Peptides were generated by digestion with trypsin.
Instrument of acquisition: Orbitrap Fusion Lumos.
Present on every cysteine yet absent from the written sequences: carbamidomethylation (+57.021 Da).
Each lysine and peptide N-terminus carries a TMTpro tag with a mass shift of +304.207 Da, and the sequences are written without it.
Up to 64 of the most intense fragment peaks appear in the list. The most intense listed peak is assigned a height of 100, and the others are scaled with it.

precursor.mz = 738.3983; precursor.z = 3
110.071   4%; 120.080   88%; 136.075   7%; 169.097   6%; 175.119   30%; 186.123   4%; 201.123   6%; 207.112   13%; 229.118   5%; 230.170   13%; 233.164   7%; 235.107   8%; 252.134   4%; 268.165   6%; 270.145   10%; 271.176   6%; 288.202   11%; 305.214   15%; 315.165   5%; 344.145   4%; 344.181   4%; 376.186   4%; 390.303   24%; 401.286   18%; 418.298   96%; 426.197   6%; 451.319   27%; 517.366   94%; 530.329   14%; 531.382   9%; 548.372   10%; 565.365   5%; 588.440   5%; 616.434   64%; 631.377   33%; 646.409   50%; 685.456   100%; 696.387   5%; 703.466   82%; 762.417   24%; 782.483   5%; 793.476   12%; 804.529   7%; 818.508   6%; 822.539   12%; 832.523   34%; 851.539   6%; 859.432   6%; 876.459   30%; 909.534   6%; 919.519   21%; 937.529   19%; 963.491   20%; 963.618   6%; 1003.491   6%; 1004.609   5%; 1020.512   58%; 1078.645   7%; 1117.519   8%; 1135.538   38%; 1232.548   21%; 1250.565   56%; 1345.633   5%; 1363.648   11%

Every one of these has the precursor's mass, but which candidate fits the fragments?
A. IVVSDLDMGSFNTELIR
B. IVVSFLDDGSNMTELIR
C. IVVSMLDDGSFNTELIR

B, namely IVVSFLDDGSNMTELIR. b and y ions matched to peaks: 10 for A, 18 for B and 9 for C.

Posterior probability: 0.99
What each peak is:
  175.119 y1 +R
  288.202 y2 +I
  401.286 y3 +L
  530.329 y4 +E
  631.377 y5 +T
  762.417 y6 +M
  876.459 y7 +N
  963.491 y8 +S
  1020.512 y9 +G
  1135.538 y10 +D
  1250.565 y11 +D
  1363.648 y12 +L
  418.298 b1 +I
  517.366 b2 +V
  616.434 b3 +V
  703.466 b4 +S
  963.618 b6 +FL
  1078.645 b7 +D
  271.176 y2-NH3
  859.432 y7-NH3
  1003.491 y9-NH3
  1117.519 y10-H2O
  1232.548 y11-H2O
  1345.633 y12-H2O
  685.456 b4-H2O
  832.523 b5-H2O
  390.303 a1
  588.440 a3
  201.123 int(LD-CO)
  207.112 int(SF-CO)
  229.118 int(LD)
  235.107 int(SF)
  344.145 int(LDD)
  344.181 int(TEL)
  376.186 int(FLD)
  120.080 imm(F)
  305.214 whole tag